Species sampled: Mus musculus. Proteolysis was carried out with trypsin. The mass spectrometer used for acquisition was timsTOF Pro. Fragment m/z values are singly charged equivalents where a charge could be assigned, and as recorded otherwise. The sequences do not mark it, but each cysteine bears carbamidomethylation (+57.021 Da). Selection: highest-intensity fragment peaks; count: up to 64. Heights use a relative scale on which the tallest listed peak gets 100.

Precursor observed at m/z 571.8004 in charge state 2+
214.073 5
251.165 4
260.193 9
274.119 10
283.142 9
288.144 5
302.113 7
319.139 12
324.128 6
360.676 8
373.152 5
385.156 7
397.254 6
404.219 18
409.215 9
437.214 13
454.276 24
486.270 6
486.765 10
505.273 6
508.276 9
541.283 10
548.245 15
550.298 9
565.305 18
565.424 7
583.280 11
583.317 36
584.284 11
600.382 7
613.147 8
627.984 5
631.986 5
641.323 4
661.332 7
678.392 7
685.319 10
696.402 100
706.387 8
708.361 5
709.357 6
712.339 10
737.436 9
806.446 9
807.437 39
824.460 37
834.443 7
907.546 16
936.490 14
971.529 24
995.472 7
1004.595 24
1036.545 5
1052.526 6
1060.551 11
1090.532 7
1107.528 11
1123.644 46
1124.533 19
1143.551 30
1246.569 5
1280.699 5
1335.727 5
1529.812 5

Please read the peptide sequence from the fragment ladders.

Converting the precursor at m/z 571.8004 (2+) to neutral mass gives 1141.586 Da.

From the C-terminus, the y series, with water plus one proton (19.018) as its origin:
y2 260.193: +241.175 = a gap that fits K + L/I (order open)
y3 397.254: +137.061 = H
y4 454.276: +57.022 = G
y5 583.317: +129.041 = E
y6 696.402: +113.085 = L/I
y7 824.460: +128.058 = Q
y8 971.529: +147.069 = F
MH+ minus the last y ion: 171.06 = a gap that fits G + N (order open)

So far the sequence reads <171.06>FQLEGH<241.175>, with masses in place of the unread parts. L = Leu or Ile.

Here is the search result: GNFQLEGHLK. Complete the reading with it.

GN weighs 171.064, for the gap of 171.06.
LK weighs 241.179, for the gap of 241.175.
Whole peptide: calculated 1141.588 Da, measured 1141.586.

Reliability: 99%
Peaks accounted for:
260.193	y(2)
302.113	b(3)-NH3
319.139	b(3)
324.128	internal EGH
397.254	y(3)
404.219	y(7)-NH3++
437.214	internal LEGH
454.276	y(4)
486.270	y(8)++
565.305	y(5)-H2O
583.317	y(5)
678.392	y(6)-H2O
696.402	y(6)
806.446	y(7)-H2O
807.437	y(7)-NH3
824.460	y(7)
971.529	y(8)